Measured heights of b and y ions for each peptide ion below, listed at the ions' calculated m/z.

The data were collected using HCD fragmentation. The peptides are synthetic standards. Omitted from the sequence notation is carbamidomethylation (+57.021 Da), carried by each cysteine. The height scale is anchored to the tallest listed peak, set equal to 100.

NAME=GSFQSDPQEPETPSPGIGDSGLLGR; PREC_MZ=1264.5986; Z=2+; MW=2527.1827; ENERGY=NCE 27
| Product m/z | Int. | ion |
| ----- | ----- | ----- |
| 175.1190 | 3 | y1 |
| 232.1404 | 11 | y2 |
| 345.2245 | 6 | y3 |
| 420.1878 | 5 | b4 |
| 507.2198 | 2 | b5 |
| 515.3300 | 2 | y5 |
| 602.3621 | 15 | y6 |
| 622.2467 | 14 | b6 |
| 717.3890 | 4 | y7 |
| 774.4105 | 19 | y8 |
| 776.9019 | 4 | y16^2+ |
| 841.4232 | 1 | y17^2+ |
| 847.3581 | 12 | b8 |
| 887.4945 | 2 | y9 |
| 953.9789 | 78 | y19^2+ |
| 976.4007 | 66 | b9 |
| 1011.4924 | 5 | y20^2+ |
| 1041.5687 | 37 | y11 |
| 1055.0084 | 3 | y21^2+ |
| 1073.4534 | 1 | b10 |
| 1119.0377 | 4 | y22^2+ |
| 1128.6007 | 5 | y12 |
| 1192.5719 | 1 | y23^2+ |
| 1202.4960 | 7 | b11 |
| 1225.6536 | 68 | y13 |
| 1303.5437 | 16 | b12 |
| 1326.7012 | 18 | y14 |
| 1455.7438 | 2 | y15 |
| 1487.6285 | 6 | b14 |
| 1552.7965 | 100 | y16 |
| 1681.8391 | 9 | y17 |
| 1754.7867 | 3 | b17 |
| 1906.9504 | 18 | y19 |

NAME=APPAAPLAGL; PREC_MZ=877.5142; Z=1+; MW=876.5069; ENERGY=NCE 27
| Product m/z | Int. | ion |
| ----- | ----- | ----- |
| 169.0972 | 7 | b2 |
| 260.1605 | 3 | y3 |
| 266.1499 | 7 | b3 |
| 337.1870 | 21 | b4 |
| 408.2242 | 56 | b5 |
| 470.2973 | 100 | y5 |
| 505.2769 | 4 | b6 |
| 541.3344 | 18 | y6 |
| 618.3610 | 21 | b7 |
| 689.3981 | 51 | b8 |
| 709.4243 | 17 | y8 |
| 746.4196 | 11 | b9 |
| 806.4771 | 20 | y9 |

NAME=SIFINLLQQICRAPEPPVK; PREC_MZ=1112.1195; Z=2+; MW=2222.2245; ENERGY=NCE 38
| Product m/z | Int. | ion |
| ----- | ----- | ----- |
| 147.1128 | 17 | y1 |
| 201.1234 | 38 | b2 |
| 246.1812 | 4 | y2 |
| 343.2340 | 28 | y3 |
| 348.1918 | 51 | b3 |
| 440.2867 | 100 | y4 |
| 461.2758 | 4 | b4 |
| 575.3188 | 11 | b5 |
| 666.3821 | 10 | y6 |
| 688.4028 | 5 | b6 |
| 737.4192 | 4 | y7 |
| 893.5203 | 3 | y8 |
| 1053.5510 | 14 | y9 |
| 1166.6350 | 13 | y10 |
| 1294.6936 | 15 | y11 |
| 1422.7522 | 18 | y12 |
| 1535.8363 | 14 | y13 |
| 1762.9633 | 4 | y15 |
| 1783.9524 | 4 | b15 |

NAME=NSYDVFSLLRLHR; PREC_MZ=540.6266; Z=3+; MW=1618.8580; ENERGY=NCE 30
| Product m/z | Int. | ion |
| ----- | ----- | ----- |
| 175.1190 | 11 | y1 |
| 202.0822 | 15 | b2 |
| 365.1456 | 4 | b3 |
| 447.7852 | 10 | y7^2+ |
| 480.1725 | 2 | b4 |
| 521.3195 | 42 | y8^2+ |
| 570.8536 | 41 | y9^2+ |
| 628.3671 | 100 | y10^2+ |
| 709.8988 | 100 | y11^2+ |
| 753.4148 | 34 | y12^2+ |